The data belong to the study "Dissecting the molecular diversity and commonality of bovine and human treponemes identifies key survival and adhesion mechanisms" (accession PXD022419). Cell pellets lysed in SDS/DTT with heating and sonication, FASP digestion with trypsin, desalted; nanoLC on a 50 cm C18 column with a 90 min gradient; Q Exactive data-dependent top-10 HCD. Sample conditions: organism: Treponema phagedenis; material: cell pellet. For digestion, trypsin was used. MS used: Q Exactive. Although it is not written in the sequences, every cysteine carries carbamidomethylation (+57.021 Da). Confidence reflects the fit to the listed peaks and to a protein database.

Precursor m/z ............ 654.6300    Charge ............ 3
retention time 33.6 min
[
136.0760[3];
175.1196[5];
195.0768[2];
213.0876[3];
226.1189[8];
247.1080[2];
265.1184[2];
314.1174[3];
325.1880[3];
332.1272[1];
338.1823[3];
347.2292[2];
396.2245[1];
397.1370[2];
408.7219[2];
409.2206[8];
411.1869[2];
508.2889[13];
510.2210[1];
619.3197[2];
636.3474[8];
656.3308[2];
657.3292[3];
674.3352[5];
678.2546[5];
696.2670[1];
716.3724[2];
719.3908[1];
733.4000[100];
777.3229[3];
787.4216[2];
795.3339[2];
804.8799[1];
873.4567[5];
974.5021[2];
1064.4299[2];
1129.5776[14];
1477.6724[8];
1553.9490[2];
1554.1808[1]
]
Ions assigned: 733.40 is y6; 508.29 is y4; 226.12 is internal PQ; 636.35 is y5; 1477.67 is y13-CH4SO; 409.22 is y3; 678.25 is b5-H2O; 873.46 is y8-CH4SO; 175.12 is y1; 325.19 is internal PQV; 136.08 is Imm-Y; 338.18 is y2; 619.32 is y5-NH3; 265.12 is a2; 716.37 is y6-NH3; 974.50 is y9-CH4SO; 1064.43 is b9-H2O; 795.33 is b6; 696.27 is b5; 396.22 is internal PQVA
Putative peptide: EYKCDVETGM(+15.99)PQVAYR, 99%
Formula: C83H128N22O29S2; Precursor mass error: +1.2 ppm; Share of listed intensity explained: 77%; Bond coverage: 8 of 15; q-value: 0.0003; Neutral mass: 1960.868 Da